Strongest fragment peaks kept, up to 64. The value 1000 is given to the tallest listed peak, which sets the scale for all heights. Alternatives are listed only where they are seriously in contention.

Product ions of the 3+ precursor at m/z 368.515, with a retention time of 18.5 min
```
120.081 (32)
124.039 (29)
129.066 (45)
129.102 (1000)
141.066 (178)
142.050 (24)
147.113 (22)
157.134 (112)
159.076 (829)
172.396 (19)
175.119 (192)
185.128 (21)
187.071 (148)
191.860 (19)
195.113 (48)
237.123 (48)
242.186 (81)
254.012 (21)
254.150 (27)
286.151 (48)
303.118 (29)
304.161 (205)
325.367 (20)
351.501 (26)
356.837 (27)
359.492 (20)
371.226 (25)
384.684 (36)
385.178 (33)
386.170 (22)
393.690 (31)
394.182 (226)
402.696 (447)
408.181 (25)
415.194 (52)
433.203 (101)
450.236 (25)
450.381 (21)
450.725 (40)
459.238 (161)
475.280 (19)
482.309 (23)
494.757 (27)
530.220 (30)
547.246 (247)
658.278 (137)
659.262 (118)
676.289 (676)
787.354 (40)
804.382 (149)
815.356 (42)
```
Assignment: DALKENEER
Probability: 99%
Mods: none
Monoisotopic mass: 1102.5255 Da
Share of listed intensity explained: 69%
Bond coverage: 8 of 8
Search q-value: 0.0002
Precursor neutral mass: 1102.523 Da
Matched peaks: AL-CO internal 157.13; a2 159.08; y1 175.12; AL internal 185.13; b2 187.07; LK internal 242.19; y2-H2O 286.15; y2 304.16; LKE internal 371.23; y6-H2O^2+ 393.69; y6-NH3^2+ 394.18; y6^2+ 402.70; y3-H2O 415.19; y3 433.20; y7-H2O^2+ 450.24; y7-NH3^2+ 450.73; y7^2+ 459.24; y8^2+ 494.76; y4-NH3 530.22; y4 547.25; y5-H2O 658.28; y5-NH3 659.26; y5 676.29; y6-NH3 787.35; y6 804.38

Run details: Derived from Marchantia polymorpha. Protein digestion was performed with trypsin. Instrument used: Orbitrap Exploris 480. Fragmentation used: HCD.